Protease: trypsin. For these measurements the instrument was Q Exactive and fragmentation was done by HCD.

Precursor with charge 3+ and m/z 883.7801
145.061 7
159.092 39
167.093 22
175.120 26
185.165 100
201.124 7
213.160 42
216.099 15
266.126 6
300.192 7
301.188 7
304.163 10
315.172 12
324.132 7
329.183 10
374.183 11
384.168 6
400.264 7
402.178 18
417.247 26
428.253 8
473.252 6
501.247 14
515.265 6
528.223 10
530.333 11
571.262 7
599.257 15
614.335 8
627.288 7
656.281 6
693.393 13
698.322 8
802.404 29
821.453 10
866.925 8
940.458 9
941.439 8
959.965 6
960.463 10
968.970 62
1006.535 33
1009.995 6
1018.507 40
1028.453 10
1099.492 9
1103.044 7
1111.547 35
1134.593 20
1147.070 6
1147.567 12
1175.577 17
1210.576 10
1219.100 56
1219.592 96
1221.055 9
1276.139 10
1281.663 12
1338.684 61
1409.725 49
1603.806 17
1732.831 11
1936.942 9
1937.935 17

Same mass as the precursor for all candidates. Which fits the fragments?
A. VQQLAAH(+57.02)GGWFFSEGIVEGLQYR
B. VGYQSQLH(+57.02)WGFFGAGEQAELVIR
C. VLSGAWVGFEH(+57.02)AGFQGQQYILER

Answer C: VLSGAWVGFEH(+57.02)AGFQGQQYILER.

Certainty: 90%
Peak annotations:
145.061	int SG
159.092	imm(W)
175.120	y1
185.165	a2
201.124	int LS
213.160	b2
216.099	int SGA
266.126	int H(+57.02)A
300.192	b3
304.163	y2
324.132	int EH(+57.02)
329.183	int LSGA
402.178	int SGAW
417.247	y3
428.253	b5
528.223	int GFEH(+57.02)
530.333	y4
614.335	b6
693.393	y5
802.404	y13(2+)
821.453	y6
866.925	y14(2+)
940.458	y15(2+)
959.965	y16-H2O(2+)
960.463	y16-NH3(2+)
968.970	y16(2+)
1006.535	y8
1009.995	y17-NH3(2+)
1018.507	y17(2+)
1111.547	y18(2+)
1134.593	y9
1147.070	y19(2+)
1147.567	y19(2+) 13C
1175.577	y20(2+)
1210.576	y21-NH3(2+)
1219.100	y21(2+)
1219.592	y21(2+) 13C
1281.663	y10
1338.684	y11
1409.725	y12
1603.806	y13
1732.831	y14
1936.942	y16
1937.935	y16 13C